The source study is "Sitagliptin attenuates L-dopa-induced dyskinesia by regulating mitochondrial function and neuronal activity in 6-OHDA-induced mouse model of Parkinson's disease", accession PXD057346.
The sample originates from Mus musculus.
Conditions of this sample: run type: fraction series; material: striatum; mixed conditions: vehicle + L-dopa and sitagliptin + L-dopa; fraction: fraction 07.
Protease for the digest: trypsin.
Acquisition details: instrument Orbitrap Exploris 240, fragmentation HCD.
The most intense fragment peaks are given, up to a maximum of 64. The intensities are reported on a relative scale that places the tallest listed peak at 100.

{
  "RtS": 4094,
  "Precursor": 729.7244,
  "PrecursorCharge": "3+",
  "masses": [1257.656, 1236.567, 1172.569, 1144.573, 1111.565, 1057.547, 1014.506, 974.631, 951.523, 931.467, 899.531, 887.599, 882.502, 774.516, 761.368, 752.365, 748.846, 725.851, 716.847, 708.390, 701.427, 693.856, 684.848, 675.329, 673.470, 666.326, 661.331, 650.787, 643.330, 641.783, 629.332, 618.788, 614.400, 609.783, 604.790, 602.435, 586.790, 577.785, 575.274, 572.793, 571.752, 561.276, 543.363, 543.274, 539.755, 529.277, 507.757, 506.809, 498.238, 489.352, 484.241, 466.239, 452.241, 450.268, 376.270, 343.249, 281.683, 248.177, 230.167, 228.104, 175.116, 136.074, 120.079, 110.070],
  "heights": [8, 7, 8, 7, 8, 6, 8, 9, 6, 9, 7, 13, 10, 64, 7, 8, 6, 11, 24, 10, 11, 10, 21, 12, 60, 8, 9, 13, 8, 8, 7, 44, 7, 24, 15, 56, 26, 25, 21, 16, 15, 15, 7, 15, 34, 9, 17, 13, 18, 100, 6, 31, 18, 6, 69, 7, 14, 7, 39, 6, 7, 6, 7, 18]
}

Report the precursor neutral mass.
Take the m/z, subtract 1.00728, multiply what remains by 3, and you get 2186.151 Da.

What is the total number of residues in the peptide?
The peptide is 15 residues long.

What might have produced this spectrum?
[TMT6plex]-RM[Oxidation]FEGEM[Oxidation]ASLTAILK[TMT6plex]
How sure: almost certain, 99%

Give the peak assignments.
120.079 immonium F; 230.167 tag ion; 376.270 y1; 489.352 y2; 498.238 b6^2+; 571.752 b7^2+; 602.435 y3; 641.783 b9-H2O^2+; 650.787 b9^2+; 673.470 y4; 708.390 precursor-CH4SO^3+; 748.846 b11-H2O^2+; 774.516 y5; 887.599 y6; 931.467 b6-CH4SO; 974.631 y7; 1236.567 b9-CH4SO

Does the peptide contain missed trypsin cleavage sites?
Total missed: 1 (after R1).

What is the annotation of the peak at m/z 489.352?
The identity of the m/z 489.352 peak is y2: the last 2 residues (LK), charge 1+.

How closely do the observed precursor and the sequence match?
Theoretical m/z 729.7354; mass error -15.1 ppm.